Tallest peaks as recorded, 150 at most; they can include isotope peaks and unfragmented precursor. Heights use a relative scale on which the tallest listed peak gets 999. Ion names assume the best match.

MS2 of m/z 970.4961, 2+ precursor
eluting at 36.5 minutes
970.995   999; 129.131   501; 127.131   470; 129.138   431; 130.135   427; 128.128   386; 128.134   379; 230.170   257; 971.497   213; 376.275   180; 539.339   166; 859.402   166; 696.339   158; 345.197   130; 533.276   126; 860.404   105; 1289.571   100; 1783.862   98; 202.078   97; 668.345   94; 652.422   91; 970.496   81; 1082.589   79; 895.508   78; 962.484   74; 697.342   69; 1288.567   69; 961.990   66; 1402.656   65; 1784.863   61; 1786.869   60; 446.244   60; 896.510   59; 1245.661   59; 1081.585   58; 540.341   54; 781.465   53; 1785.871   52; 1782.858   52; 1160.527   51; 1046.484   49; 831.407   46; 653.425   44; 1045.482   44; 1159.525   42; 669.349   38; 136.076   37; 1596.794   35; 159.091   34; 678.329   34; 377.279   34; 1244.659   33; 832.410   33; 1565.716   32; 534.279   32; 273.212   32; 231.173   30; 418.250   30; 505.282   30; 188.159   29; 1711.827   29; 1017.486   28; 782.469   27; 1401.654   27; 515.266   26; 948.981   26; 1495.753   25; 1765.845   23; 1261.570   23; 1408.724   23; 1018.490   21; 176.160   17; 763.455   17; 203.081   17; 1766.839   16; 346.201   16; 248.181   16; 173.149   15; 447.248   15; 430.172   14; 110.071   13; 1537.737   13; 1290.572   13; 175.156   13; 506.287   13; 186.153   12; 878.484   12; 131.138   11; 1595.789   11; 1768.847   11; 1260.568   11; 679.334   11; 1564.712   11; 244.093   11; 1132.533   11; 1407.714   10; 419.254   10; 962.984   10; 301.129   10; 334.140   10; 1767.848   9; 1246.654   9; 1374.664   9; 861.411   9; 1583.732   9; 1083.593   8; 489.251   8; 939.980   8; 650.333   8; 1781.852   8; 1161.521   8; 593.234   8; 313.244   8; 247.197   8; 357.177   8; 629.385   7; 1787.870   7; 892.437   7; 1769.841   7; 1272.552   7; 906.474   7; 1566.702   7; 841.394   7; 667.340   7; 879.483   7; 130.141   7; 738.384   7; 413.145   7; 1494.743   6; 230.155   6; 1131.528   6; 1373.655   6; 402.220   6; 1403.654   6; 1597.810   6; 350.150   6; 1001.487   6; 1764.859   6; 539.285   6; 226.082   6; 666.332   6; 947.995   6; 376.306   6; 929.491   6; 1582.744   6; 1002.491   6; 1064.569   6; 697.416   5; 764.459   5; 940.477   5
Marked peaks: y1 at 376.275, y2 at 539.339, y3 at 652.422, y4 at 781.465, y5 at 895.508, y6 at 1081.585, y7 at 1244.659, y8 at 1407.714, y9 at 1494.743, y10 at 1595.789, b1 at 345.197, b2 at 446.244, b3 at 533.276, b4 at 696.339, b5 at 859.402, b6 at 1045.482, b7 at 1159.525, b8 at 1288.567, b9 at 1401.654, b10 at 1564.712, y4-H2O at 763.455, y5-NH3 at 878.484, y6-NH3 at 1064.569, b3-H2O at 515.266, b4-H2O at 678.329, b5-H2O at 841.394, a2 at 418.250, a3 at 505.282, a4 at 668.345, a5 at 831.407, a6 at 1017.486, a7 at 1131.528, a8 at 1260.568, a9 at 1373.655, precursor-NH3 2+ at 961.990, precursor 2+ at 970.496, internal NE-H2O at 226.082, internal NE at 244.093, internal WN at 301.129, internal YW at 350.150, internal NEL at 357.177, internal WNE at 430.172, internal YWNE at 593.234, imm(Y) at 136.076, imm(W) at 159.091, whole tag at 230.170, reporter ion at 127.131, reporter ion at 128.128, reporter ion at 128.134, reporter ion at 129.131, reporter ion at 129.138, reporter ion at 130.135, reporter ion at 130.141, reporter ion at 131.138, whole tag isotope at 231.173, b1 isotope at 346.201, y1 isotope at 377.279, a2 isotope at 419.254, b2 isotope at 447.248, a3 isotope at 506.287, b3 isotope at 534.279, y2 isotope at 540.341, y3 isotope at 653.425, a4 isotope at 669.349, b4-H2O isotope at 679.334, b4 isotope at 697.342, y4-H2O isotope at 764.459, y4 isotope at 782.469, a5 isotope at 832.410, b5 isotope at 860.404, b5 2nd isotope at 861.411, y5-NH3 isotope at 879.483, y5 isotope at 896.510, precursor-NH3 2+ isotope at 962.484, precursor-NH3 2+ 2nd isotope at 962.984, a6 isotope at 1018.490, b6 isotope at 1046.484, b7 isotope at 1160.527, b7 2nd isotope at 1161.521, b8 isotope at 1289.571, b8 2nd isotope at 1290.572, a9 isotope at 1374.664
Top hit: [TMT6plex]-DTSYYWNELYK[TMT6plex] (99%)
Elemental formula: C86[13C]8H132N16[15N]2O26
Theoretical neutral mass: 1938.9769 Da
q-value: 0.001
Residues whose order the peaks leave open: none

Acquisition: Species of origin: Chryseobacterium sp. P567. The sample: strain: WX1; material: cells; time: 24 h; medium: doxycycline degradation medium. Proteins were subjected to digestion with trypsin. Run on Orbitrap Exploris 480, fragmented with HCD.